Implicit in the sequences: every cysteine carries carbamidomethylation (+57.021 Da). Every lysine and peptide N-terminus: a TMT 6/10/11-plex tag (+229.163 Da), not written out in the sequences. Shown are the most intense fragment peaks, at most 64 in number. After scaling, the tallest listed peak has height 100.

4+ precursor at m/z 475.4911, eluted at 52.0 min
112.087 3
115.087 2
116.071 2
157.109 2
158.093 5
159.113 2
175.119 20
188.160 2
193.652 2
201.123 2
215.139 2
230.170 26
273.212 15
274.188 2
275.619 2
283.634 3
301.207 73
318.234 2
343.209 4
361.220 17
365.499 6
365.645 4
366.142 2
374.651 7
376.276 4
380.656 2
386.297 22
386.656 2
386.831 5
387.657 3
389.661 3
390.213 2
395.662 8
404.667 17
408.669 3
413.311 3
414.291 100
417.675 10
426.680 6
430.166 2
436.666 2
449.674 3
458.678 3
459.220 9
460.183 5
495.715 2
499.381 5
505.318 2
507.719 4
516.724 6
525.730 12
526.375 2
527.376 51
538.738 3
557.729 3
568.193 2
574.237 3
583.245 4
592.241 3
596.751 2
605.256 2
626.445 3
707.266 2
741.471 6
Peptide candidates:
- AILVDLEP(ox)GTMDSVR with a calcium ion in place of two protons (+37.947 Da); the site is not settled (uncertain)
- AILVDLEPGTM(ox)DSVR and a calcium ion in place of two protons (+37.947 Da), position not fixed by the fragments (uncertain)
The peaks do not settle the modification site.
Measured neutral mass: 1897.935 Da
Peaks accounted for (best match): 112.09 imm(R-17) | 157.11 y1-18 | 158.09 y1-17 | 175.12 y1 | 230.17 cleaved tag | 273.21 a1 | 274.19 y2 | 301.21 b1 | 343.21 y3-18 | 361.22 y3 | 386.30 a2 | 414.29 b2 | 449.67 y8-18^2 | 458.68 y8^2 | 499.38 a3 | 527.38 b3 | 626.45 b4 | 741.47 b5

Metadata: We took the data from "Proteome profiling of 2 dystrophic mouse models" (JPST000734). Sample from Mus musculus. Recorded for this sample: strain: C57BL/6 background; material: tibialis anterior muscle; health: mixed: healthy and Duchenne muscular dystrophy models; time: 80 weeks of age; multiplexed genotypes: wild type, mdx, mdx52 (3 mice each); fraction: IEF fraction 18. Proteolysis: trypsin. Instrument: Q Exactive, HCD.